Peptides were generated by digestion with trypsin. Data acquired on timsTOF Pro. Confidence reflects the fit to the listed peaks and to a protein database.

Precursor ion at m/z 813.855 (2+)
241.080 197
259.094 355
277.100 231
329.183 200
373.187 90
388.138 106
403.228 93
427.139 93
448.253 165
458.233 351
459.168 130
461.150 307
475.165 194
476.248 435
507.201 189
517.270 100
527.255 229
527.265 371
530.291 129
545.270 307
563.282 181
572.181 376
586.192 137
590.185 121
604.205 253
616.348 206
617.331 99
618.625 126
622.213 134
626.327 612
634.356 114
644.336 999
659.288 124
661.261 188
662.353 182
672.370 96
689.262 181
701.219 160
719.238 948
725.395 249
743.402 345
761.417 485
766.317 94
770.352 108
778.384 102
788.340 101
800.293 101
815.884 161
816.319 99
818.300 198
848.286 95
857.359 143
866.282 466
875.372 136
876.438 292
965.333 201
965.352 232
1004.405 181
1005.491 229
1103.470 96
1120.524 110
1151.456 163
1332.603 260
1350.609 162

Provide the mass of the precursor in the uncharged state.
Using (m/z − 1.00728) × 2, the mass is 1625.695 Da.

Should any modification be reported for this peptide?
None.

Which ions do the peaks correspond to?
644.336,b(7)-H2O
761.417,b(8)
866.282,y(7)
476.248,b(5)
259.094,y(2)-H2O
458.233,b(5)-H2O
743.402,b(8)-H2O
461.150,int. DEDT
545.270,b(6)-H2O
876.438,b(9)
1332.603,b(13)-H2O
604.205,y(5)-H2O
965.352,y(8)
277.100,y(2)
1005.491,b(10)
329.183,int. GATV
475.165,int. EDTE
507.201,y(4)
662.353,b(7)
563.282,b(6)
448.253,a(5)
1151.456,y(10)
1350.609,b(13)
622.213,y(5)
459.168,int. VDED
634.356,a(7)
1120.524,b(11)
388.138,y(3)-H2O
848.286,y(7)-H2O

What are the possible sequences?
FGATVSVVDEDTEEE
Match confidence: 99%

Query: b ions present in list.
b5, b6, b7, b8, b9, b10, b11 and b13.

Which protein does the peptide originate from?
Transcription elongation factor GreA (greA, B8H1V7), residues 87 to 101.

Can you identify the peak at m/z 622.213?
Ion y(5) is the peak at m/z 622.213: the last 5 residues (DTEEE), charge 1+.